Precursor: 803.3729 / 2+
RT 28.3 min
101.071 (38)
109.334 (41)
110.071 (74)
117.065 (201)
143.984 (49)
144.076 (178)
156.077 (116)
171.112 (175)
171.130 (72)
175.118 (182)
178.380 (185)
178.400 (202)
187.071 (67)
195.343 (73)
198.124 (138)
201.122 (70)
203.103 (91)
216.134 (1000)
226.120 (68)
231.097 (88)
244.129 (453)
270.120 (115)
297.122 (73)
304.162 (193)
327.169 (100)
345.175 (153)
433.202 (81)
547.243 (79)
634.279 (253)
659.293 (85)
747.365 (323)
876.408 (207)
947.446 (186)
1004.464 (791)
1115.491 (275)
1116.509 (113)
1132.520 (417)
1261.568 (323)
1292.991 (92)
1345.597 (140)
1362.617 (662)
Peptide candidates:
1) [+57.0215]-SVTEQGAELSNEER, 0.65
Neutral mass: 1604.731 Da
Ion assignments:
| m/z | ion |
|---|---|
| 216.134 | a2 |
| 1004.464 | y9 |
| 1362.617 | y12 |
| 244.129 | b2 |
| 1132.520 | y10 |
| 1261.568 | y11 |
| 747.365 | y6 |
| 1115.491 | y10-17 |
| 634.279 | y5 |
| 876.408 | y7 |
| 117.065 | a1 |
| 304.162 | y2 |
| 947.446 | y8 |
| 175.118 | y1 |
| 345.175 | b3 |
| 1345.597 | y12-17 |
| 327.169 | b3-18 |
| 203.103 | internal TE-28 |
| 231.097 | internal TE |
| 659.293 | b6 |
| 433.202 | y3 |
| 547.243 | y4 |
| 201.122 | internal VT |
| 226.120 | b2-18 |
| 101.071 | immonium Q |

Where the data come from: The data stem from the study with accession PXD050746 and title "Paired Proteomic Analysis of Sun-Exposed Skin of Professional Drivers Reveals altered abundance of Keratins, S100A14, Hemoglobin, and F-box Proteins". Organism of origin: Homo sapiens. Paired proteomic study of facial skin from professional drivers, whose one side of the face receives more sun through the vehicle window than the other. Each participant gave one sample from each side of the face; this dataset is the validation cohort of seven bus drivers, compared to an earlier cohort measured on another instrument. Facial skin collected by microdermabrasion-like sampling; bead-vortex lysis, RapiGest extraction, reduction, alkylation, trypsin digestion, desalting; nanoLC-MS/MS data-dependent acquisition on Orbitrap Fusion Lumos, label-free XIC quantitation in PatternLab V. Sample conditions: material: facial skin (microdermabrasion sample). The peptides result from digestion with trypsin. Spectra were acquired by HCD fragmentation; the instrument was Orbitrap Fusion Lumos.